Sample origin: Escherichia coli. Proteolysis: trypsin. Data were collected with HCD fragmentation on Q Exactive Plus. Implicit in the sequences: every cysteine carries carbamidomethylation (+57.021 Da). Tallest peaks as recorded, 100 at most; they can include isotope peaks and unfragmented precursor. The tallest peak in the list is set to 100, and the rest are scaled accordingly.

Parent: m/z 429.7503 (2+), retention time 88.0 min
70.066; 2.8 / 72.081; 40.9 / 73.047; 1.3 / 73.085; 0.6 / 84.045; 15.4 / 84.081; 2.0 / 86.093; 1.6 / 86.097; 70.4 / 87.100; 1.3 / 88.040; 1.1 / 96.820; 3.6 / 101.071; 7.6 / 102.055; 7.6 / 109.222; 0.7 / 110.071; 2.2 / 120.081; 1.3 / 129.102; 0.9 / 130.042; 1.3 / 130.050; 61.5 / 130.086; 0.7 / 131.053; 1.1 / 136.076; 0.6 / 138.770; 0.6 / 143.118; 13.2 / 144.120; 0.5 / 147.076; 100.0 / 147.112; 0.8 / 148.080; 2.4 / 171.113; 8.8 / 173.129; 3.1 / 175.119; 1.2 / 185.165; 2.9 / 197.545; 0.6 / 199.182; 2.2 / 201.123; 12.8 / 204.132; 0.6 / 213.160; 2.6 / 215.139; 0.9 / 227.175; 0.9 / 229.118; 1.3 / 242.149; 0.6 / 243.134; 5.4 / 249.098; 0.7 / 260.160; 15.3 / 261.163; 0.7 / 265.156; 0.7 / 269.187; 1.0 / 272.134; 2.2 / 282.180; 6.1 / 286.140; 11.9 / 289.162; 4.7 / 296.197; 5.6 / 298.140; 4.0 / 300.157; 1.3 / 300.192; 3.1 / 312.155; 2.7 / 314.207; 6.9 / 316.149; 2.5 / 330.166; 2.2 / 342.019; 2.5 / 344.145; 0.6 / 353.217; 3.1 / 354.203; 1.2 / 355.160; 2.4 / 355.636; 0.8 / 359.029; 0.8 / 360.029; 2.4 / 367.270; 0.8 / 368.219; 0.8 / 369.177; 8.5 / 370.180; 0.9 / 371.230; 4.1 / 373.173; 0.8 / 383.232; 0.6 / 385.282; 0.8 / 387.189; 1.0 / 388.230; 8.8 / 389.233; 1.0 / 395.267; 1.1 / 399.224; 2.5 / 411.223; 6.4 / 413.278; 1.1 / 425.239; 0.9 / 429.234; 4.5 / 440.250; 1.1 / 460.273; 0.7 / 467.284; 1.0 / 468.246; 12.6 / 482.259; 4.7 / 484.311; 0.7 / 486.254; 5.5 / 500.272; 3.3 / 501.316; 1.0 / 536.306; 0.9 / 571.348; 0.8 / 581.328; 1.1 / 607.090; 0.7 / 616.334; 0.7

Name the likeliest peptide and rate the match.
VADISLLQ
Estimated confidence: confident, 99%

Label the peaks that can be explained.
| m/z | ion |
|---|---|
| 147.08 | y1+ |
| 86.10 | immonium L/I |
| 130.05 | y1-NH3+ |
| 72.08 | immonium V |
| 84.05 | immonium Q-NH3 |
| 260.16 | y2+ |
| 143.12 | a2+ |
| 201.12 | internal-IS |
| 468.25 | b5-H2O+ |
| 286.14 | b3+ |
| 171.11 | b2+ |
| 101.07 | immonium Q |
| 314.21 | internal-ISL |
| 296.20 | internal-ISL-H2O |
| 486.25 | b5+ |
| 243.13 | y2-NH3+ |
| 429.23 | internal-DISL |
| 371.23 | a4+ |
| 298.14 | internal-DIS-H2O |
| 173.13 | internal-IS-CO |
| 399.22 | b4+ |
| 316.15 | internal-DIS |
| 148.08 | y1+ 13C |
| 199.18 | internal-LL-CO |
| 87.10 | immonium L/I 13C |
| 229.12 | internal-DI |
| 300.16 | internal-ADI |
| 88.04 | immonium D |
| 131.05 | y1-NH3+ 13C |
| 581.33 | b6-H2O+ |
| 387.19 | internal-ADIS |
| 227.18 | internal-LL |
| 460.27 | y4+ |
| 261.16 | y2+ 13C |
| 242.15 | y2-H2O+ |
| 73.09 | immonium V 13C |
| 144.12 | a2+ 13C |

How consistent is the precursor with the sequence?
+0.2 ppm, based on a calculated m/z of 429.7502.

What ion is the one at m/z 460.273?
The ion y4+ accounts for m/z 460.273: the last 4 residues (SLLQ), charge 1+.

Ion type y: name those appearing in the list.
y1, y2 and y4.